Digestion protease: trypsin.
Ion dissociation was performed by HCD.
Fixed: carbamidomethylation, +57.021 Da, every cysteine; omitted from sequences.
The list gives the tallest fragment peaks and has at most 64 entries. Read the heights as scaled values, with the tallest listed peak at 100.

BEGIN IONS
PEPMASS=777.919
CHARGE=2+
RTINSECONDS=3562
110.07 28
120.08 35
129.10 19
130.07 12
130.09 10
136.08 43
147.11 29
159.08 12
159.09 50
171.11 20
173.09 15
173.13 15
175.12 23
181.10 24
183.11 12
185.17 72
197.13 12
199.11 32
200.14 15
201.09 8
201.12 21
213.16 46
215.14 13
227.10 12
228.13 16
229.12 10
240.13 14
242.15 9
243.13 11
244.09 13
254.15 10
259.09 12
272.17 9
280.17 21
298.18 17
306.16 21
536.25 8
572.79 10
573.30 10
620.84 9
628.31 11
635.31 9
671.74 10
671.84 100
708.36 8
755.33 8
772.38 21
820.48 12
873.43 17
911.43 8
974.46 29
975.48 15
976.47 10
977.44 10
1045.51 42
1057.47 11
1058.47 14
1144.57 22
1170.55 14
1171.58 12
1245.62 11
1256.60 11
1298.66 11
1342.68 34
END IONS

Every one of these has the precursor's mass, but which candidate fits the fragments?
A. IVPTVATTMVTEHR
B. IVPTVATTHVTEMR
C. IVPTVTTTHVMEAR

Option B: IVPTVATTHVTEMR.

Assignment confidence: 99%
Peak assignments: 671.84 is y12²⁺, 185.17 is a2, 213.16 is b2, 1045.51 is y9, 1342.68 is y12, 199.11 is int(PT), 974.46 is y8, 110.07 is imm. H, 181.10 is int(PT-H2O), 175.12 is y1, 1144.57 is y10, 201.12 is int(TV), 280.17 is int(VPT-H2O), 306.16 is y2, 772.38 is y6, 171.11 is int(VA), 873.43 is y7, 298.18 is int(VPT), 173.13 is int(TV-CO), 173.09 is int(AT), 183.11 is int(TV-H2O), 197.13 is int(VP), 1245.62 is y11, 572.79 is y10²⁺, 635.31 is y5, 536.25 is y4